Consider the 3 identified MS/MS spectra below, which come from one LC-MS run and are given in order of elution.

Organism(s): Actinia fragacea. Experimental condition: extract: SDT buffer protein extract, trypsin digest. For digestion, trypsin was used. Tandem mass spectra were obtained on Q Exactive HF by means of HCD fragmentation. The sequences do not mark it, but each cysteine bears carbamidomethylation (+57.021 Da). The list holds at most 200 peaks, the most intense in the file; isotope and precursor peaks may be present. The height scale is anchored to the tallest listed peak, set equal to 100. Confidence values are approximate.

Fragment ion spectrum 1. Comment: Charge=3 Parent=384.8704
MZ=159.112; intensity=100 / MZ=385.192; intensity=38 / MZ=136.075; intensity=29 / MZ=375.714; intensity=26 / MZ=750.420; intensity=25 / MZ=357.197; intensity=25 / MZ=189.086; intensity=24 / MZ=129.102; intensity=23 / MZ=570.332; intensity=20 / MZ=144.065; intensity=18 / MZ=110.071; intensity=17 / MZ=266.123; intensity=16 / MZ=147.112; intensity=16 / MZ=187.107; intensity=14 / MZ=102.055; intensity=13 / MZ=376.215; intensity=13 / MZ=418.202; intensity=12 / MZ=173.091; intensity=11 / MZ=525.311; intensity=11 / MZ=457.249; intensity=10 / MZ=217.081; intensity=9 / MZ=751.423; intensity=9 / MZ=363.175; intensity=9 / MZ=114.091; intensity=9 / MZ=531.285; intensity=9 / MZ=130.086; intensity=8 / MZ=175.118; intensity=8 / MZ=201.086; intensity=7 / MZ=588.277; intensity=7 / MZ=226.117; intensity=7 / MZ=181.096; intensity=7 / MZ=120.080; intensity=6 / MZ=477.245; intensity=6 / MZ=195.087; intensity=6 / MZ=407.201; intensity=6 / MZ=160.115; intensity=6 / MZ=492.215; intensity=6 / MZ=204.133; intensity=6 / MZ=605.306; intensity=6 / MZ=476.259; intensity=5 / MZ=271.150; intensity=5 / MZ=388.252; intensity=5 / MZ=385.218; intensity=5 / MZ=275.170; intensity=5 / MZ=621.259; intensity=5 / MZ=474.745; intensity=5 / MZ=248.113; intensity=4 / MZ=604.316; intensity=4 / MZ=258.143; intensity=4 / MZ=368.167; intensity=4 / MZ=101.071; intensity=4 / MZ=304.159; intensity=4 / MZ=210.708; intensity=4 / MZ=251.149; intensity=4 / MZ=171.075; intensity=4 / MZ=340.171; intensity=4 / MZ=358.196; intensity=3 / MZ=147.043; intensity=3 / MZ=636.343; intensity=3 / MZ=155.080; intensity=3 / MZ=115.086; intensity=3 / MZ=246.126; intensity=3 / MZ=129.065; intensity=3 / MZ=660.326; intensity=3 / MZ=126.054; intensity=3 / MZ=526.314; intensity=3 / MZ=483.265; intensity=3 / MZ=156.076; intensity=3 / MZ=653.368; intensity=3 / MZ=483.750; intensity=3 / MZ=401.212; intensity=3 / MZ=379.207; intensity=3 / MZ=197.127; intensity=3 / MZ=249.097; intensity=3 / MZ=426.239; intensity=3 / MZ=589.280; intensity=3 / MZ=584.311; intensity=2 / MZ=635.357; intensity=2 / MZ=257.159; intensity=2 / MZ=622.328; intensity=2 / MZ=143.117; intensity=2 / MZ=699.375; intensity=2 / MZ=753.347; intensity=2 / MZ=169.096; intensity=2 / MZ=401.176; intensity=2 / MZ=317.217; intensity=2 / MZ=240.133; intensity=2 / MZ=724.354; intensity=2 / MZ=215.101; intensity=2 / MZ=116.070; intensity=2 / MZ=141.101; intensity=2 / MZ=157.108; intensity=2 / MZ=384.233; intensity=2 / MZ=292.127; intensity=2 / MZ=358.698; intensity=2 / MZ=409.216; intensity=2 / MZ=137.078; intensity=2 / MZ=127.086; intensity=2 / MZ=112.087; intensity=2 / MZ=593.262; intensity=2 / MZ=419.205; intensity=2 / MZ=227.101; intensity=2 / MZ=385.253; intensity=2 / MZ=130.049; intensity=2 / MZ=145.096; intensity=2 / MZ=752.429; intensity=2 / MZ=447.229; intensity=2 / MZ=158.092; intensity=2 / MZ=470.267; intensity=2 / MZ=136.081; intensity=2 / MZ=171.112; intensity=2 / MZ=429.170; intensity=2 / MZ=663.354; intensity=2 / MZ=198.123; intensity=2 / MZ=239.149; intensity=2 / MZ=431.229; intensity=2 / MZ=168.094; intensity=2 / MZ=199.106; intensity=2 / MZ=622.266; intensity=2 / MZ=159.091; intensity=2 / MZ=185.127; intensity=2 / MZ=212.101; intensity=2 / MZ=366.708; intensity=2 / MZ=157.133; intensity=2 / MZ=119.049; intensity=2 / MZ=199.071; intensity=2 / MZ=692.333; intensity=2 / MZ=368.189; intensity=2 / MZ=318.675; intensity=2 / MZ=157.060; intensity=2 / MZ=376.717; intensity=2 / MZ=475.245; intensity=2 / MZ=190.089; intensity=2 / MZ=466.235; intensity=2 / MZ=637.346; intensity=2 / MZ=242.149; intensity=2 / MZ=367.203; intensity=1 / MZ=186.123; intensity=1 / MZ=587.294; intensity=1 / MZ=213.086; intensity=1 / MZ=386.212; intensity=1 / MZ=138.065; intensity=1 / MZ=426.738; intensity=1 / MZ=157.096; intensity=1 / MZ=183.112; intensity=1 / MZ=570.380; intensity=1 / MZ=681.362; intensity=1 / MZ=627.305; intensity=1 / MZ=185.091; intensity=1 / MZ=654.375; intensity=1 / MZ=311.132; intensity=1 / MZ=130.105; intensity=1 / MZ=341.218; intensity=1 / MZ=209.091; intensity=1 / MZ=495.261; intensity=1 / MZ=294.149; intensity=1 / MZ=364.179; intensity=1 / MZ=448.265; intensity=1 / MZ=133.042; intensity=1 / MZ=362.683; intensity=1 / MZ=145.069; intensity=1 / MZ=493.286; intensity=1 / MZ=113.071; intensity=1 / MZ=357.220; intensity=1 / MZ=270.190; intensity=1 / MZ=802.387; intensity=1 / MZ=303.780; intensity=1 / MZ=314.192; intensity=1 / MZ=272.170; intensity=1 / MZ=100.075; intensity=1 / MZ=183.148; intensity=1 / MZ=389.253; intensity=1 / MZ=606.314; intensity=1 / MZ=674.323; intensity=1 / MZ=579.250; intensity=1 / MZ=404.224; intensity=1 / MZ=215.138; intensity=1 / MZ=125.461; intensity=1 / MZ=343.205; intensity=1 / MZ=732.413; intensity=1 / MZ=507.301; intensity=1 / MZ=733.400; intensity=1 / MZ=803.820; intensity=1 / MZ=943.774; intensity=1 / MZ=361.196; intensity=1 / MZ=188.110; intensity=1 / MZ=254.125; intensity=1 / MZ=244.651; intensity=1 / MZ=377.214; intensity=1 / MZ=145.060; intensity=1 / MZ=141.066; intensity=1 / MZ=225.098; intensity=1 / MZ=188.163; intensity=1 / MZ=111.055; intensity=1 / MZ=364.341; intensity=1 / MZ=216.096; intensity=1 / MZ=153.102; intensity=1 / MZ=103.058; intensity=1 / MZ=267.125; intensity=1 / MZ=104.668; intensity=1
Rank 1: SVDTPQHLQK
Confidence: almost certain
Elemental formula: C49H81N15O17 | Bonds covered: 8 of 9 | Neutral mass: 1151.589 Da
Assignments:
  147.112 y(1) +K
  275.170 y(2) +Q
  388.252 y(3) +L
  525.311 y(4) +H
  653.368 y(5) +Q
  750.420 y(6) +P
  375.714 y(6)²⁺
  426.239 y(7)²⁺ +T
  483.750 y(8)²⁺ +D
  187.107 b(2) +SV
  129.102 y(1)-H2O
  130.086 y(1)-NH3
  257.159 y(2)-H2O
  258.143 y(2)-NH3
  507.301 y(4)-H2O
  636.343 y(5)-NH3
  318.675 y(5)-NH3²⁺
  733.400 y(6)-NH3
  367.203 y(6)-NH3²⁺
  474.745 y(8)-H2O²⁺
  169.096 b(2)-H2O
  159.112 a(2)
  363.175 int. PQH
  379.207 int. QHL
  476.259 int. PQHL
  604.316 int. PQHLQ
  101.071 immonium Q
  110.071 immonium H
  130.105 y(1)-H2O M+1
  160.115 a(2) M+1
  188.110 b(2) M+1
  364.179 int. PQH M+1
  376.215 y(6)²⁺ M+1
  376.717 y(6)²⁺ M+2
  377.214 y(6)²⁺ M+3
  389.253 y(3) M+1
  426.738 y(7)²⁺ M+1
  475.245 y(8)-H2O²⁺ M+1
  526.314 y(4) M+1
  637.346 y(5)-NH3 M+1
  654.375 y(5) M+1
  751.423 y(6) M+1
  752.429 y(6) M+2

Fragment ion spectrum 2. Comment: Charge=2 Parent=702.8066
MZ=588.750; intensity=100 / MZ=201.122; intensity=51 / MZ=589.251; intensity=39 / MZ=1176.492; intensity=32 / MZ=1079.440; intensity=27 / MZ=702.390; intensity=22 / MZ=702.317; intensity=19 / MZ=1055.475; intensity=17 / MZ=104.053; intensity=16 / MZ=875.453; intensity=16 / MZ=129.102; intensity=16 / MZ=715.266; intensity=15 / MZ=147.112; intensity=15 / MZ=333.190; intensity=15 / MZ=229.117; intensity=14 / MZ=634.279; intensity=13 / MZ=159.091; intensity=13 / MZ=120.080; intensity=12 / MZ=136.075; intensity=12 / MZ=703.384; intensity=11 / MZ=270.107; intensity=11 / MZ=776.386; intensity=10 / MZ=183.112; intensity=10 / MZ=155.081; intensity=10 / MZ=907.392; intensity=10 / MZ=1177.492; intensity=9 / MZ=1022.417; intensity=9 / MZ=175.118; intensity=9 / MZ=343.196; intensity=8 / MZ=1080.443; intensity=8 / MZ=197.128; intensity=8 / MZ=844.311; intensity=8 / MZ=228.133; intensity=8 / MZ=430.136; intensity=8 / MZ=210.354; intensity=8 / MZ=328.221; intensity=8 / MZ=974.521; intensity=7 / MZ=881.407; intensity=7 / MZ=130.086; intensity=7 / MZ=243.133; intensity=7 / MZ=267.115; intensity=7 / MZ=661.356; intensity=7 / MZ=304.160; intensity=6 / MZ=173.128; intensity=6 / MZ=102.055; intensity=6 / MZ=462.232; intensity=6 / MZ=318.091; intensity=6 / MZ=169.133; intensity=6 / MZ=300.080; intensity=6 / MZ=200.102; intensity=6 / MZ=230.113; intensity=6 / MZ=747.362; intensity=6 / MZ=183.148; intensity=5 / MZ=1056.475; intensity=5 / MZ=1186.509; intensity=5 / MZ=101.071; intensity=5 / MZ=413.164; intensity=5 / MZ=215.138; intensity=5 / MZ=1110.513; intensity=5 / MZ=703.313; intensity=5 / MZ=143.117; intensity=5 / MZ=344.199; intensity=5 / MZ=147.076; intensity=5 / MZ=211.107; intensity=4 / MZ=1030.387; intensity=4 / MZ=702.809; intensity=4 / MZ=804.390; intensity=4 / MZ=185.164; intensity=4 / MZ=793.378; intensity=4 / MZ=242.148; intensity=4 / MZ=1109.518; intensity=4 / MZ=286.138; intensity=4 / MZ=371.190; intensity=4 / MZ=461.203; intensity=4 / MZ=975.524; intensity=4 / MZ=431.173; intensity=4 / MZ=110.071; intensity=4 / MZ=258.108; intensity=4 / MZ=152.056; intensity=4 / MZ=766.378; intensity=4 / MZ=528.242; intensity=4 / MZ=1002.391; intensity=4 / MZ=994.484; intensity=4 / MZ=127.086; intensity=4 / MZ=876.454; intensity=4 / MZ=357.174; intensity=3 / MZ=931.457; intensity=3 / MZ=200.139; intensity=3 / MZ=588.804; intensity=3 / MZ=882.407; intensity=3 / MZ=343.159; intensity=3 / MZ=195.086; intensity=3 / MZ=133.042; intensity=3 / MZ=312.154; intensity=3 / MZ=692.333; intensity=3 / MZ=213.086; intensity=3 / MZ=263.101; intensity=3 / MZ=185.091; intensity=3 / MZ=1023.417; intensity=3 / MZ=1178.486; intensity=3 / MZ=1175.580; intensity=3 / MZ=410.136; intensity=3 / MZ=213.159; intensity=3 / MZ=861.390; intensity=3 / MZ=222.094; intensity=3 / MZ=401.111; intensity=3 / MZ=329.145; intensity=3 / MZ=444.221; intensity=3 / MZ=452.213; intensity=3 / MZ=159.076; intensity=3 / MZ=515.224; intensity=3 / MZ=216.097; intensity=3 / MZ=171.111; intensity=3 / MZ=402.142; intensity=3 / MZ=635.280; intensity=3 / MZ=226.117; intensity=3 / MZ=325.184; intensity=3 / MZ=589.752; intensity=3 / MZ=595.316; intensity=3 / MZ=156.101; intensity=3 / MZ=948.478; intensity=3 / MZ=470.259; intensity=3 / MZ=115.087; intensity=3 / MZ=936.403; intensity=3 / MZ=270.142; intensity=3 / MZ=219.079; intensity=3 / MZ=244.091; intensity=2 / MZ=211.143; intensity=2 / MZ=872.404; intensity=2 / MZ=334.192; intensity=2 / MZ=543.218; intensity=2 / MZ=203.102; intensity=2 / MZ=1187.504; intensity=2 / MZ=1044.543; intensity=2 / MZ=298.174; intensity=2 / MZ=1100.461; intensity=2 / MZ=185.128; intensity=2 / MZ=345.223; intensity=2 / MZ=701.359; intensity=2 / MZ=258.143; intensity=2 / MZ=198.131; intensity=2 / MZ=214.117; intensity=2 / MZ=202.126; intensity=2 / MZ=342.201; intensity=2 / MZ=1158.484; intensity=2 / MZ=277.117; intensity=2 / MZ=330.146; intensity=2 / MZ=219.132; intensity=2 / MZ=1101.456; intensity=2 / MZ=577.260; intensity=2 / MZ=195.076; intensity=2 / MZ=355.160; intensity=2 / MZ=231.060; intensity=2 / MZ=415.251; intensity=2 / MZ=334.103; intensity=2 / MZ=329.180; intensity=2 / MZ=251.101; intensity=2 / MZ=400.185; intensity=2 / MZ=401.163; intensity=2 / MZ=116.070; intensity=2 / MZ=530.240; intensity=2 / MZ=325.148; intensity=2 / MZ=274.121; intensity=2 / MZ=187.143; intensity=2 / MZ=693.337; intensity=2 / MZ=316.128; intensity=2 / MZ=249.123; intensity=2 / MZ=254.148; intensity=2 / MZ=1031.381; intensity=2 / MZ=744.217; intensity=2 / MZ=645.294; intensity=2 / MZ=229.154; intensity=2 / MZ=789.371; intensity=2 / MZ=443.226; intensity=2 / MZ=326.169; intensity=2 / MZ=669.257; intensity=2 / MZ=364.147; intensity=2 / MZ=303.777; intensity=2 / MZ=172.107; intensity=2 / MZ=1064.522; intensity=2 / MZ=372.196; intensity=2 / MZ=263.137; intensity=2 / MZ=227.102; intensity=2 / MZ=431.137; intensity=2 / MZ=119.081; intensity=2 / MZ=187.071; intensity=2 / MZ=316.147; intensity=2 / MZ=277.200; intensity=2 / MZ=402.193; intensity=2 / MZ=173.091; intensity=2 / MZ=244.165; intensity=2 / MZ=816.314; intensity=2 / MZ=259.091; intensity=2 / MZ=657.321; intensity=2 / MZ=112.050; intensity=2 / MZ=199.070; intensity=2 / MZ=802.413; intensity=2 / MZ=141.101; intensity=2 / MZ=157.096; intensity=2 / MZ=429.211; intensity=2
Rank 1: EVPGDCLGDEWK
Confidence: almost certain
Elemental formula: C60H89N15O22S | Bonds covered: 10 of 11 | Neutral mass: 1403.599 Da
Assignments:
  147.112 y(1) +K
  333.190 y(2) +W
  462.232 y(3) +E
  577.260 y(4) +D
  634.279 y(5) +G
  747.362 y(6) +L
  907.392 y(7) +C
  1022.417 y(8) +D
  1079.440 y(9) +G
  1176.492 y(10) +P
  588.750 y(10)²⁺
  229.117 b(2) +EV
  326.169 b(3) +P
  129.102 y(1)-H2O
  130.086 y(1)-NH3
  444.221 y(3)-H2O
  1158.484 y(10)-H2O
  211.107 b(2)-H2O
  102.055 a(1)
  201.122 a(2)
  298.174 a(3)
  702.809 precursor²⁺
  127.086 int. PG-CO
  143.117 int. LG-CO
  155.081 int. PG
  169.133 int. VP-CO
  171.111 int. LG
  197.128 int. VP
  254.148 int. VPG
  270.107 int. PGD
  274.121 int. CL
  286.138 int. LGD
  316.128 int. EW
  430.136 int. PGDC
  543.218 int. PGDCL
  133.042 immonium C(cam)
  159.091 immonium W
  198.131 int. VP M+1
  202.126 a(2) M+1
  334.192 y(2) M+1
  431.137 int. PGDC M+1
  589.251 y(10)²⁺ M+1
  589.752 y(10)²⁺ M+2
  635.280 y(5) M+1
  703.313 precursor²⁺ M+1
  1023.417 y(8) M+1
  1080.443 y(9) M+1
  1177.492 y(10) M+1
  1178.486 y(10) M+2

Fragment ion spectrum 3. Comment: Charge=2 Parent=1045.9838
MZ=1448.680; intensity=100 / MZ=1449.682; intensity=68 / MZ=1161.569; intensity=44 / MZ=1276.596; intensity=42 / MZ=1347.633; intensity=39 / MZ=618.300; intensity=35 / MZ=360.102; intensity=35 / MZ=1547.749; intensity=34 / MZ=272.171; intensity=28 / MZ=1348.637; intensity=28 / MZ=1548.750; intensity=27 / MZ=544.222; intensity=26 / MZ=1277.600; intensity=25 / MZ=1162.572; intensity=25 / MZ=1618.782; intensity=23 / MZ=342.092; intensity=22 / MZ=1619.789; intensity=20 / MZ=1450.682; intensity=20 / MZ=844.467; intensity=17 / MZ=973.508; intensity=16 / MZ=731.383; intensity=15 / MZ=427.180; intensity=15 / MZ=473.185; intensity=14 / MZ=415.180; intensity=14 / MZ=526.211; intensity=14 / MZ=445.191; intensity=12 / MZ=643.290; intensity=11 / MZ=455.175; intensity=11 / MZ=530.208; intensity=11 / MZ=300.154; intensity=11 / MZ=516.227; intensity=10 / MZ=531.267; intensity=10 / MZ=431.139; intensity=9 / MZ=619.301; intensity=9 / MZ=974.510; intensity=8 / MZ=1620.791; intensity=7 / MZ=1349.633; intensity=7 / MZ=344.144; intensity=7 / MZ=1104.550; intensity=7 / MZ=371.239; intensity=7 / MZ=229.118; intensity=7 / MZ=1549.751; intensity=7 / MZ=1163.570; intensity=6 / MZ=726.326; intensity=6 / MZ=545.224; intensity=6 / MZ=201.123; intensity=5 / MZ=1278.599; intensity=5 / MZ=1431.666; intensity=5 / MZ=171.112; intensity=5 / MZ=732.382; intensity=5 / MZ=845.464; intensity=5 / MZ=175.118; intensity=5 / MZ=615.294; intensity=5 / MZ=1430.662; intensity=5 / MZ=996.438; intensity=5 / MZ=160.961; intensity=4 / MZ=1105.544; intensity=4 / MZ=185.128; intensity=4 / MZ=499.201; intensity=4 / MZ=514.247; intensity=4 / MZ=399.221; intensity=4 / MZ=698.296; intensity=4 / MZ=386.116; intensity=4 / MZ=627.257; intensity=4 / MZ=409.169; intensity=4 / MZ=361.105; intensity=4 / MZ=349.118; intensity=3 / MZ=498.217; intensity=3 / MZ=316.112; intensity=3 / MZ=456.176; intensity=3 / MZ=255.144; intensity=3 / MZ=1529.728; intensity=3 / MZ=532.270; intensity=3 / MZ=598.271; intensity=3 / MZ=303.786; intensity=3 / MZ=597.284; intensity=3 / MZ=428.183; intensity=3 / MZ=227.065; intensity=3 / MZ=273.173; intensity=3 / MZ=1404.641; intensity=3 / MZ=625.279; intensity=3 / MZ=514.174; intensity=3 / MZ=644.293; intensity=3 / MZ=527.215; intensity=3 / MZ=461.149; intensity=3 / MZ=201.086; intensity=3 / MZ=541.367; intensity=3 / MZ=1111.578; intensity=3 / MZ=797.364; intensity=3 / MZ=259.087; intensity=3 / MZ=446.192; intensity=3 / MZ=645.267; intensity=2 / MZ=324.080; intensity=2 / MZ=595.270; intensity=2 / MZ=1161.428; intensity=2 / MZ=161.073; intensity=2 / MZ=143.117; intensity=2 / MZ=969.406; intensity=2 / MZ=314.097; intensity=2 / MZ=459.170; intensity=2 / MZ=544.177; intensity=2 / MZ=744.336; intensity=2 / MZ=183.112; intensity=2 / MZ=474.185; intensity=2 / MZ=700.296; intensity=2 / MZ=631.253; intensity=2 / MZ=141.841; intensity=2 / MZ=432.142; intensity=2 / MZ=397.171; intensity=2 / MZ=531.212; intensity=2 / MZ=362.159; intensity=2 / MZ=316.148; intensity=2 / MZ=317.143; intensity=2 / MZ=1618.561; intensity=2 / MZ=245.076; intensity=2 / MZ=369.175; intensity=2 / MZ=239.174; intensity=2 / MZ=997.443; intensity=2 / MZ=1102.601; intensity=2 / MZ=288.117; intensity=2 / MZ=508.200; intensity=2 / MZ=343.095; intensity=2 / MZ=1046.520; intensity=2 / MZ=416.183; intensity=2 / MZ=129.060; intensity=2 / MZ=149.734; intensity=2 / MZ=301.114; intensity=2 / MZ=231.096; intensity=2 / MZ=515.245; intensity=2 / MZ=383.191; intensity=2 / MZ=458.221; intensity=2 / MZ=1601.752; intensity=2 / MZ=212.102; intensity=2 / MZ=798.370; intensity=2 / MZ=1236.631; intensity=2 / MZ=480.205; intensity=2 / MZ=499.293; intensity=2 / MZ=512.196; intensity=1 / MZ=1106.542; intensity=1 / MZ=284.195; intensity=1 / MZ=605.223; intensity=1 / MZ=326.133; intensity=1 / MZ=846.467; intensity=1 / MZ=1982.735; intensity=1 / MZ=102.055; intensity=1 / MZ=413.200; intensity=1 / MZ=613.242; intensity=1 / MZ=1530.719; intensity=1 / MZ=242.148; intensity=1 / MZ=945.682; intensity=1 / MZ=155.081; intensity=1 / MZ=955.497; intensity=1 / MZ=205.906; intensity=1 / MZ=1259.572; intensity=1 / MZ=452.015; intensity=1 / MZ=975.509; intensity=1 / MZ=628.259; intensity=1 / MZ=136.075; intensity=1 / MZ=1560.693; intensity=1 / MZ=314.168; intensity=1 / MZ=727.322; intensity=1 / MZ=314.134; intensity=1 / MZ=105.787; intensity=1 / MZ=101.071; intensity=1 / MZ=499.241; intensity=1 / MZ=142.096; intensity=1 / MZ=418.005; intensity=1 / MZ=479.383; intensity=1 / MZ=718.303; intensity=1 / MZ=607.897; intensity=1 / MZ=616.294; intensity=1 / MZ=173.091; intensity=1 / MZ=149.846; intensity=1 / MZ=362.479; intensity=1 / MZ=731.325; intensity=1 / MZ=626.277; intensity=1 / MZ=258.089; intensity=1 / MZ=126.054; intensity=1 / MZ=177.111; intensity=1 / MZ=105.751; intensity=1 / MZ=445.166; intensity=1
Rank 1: EDDIAVTADGMELLSCVPR
Confidence: almost certain
Elemental formula: C86H143N23O33S2 | Bonds covered: 17 of 18 | Neutral mass: 2089.953 Da
Assignments:
  175.118 y(1) +R
  272.171 y(2) +P
  371.239 y(3) +V
  531.267 y(4) +C
  618.300 y(5) +S
  731.383 y(6) +L
  844.467 y(7) +L
  973.508 y(8) +E
  1104.550 y(9) +M
  1161.569 y(10) +G
  1276.596 y(11) +D
  1347.633 y(12) +A
  1448.680 y(13) +T
  1547.749 y(14) +V
  1618.782 y(15) +A
  245.076 b(2) +ED
  360.102 b(3) +D
  473.185 b(4) +I
  544.222 b(5) +A
  643.290 b(6) +V
  744.336 b(7) +T
  1560.693 b(15)
  255.144 y(2)-NH3
  955.497 y(8)-H2O
  1259.572 y(11)-NH3
  1430.662 y(13)-H2O
  1431.666 y(13)-NH3
  1529.728 y(14)-H2O
  1601.752 y(15)-NH3
  227.065 b(2)-H2O
  342.092 b(3)-H2O
  455.175 b(4)-H2O
  526.211 b(5)-H2O
  625.279 b(6)-H2O
  726.326 b(7)-H2O
  797.364 b(8)-H2O
  969.406 b(10)-H2O
  102.055 a(1)
  445.191 a(4)
  516.227 a(5)
  615.294 a(6)
  143.117 int. AV-CO
  155.081 int. TA-H2O
  171.112 int. AV
  173.091 int. TA
  183.112 int. VT-H2O
  185.128 int. IA
  201.123 int. VT
  229.118 int. DI
  284.195 int. IAV
  288.117 int. TAD
  300.154 int. DIA
  344.144 int. DDI
  399.221 int. DIAV
  415.180 int. DDIA
  273.173 y(2) M+1
  343.095 b(3)-H2O M+1
  361.105 b(3) M+1
  416.183 int. DDIA M+1
  446.192 a(4) M+1
  456.176 b(4)-H2O M+1
  474.185 b(4) M+1
  527.215 b(5)-H2O M+1
  532.270 y(4) M+1
  545.224 b(5) M+1
  616.294 a(6) M+1
  619.301 y(5) M+1
  626.277 b(6)-H2O M+1
  644.293 b(6) M+1
  732.382 y(6) M+1
  798.370 b(8)-H2O M+1
  845.464 y(7) M+1
  846.467 y(7) M+2
  974.510 y(8) M+1
  975.509 y(8) M+2
  1105.544 y(9) M+1
  1106.542 y(9) M+2
  1162.572 y(10) M+1
  1163.570 y(10) M+2
  1277.600 y(11) M+1
  1278.599 y(11) M+2
  1348.637 y(12) M+1
  1349.633 y(12) M+2
  1449.682 y(13) M+1
  1450.682 y(13) M+2
  1530.719 y(14)-H2O M+1
  1548.750 y(14) M+1
  1549.751 y(14) M+2
  1619.789 y(15) M+1
  1620.791 y(15) M+2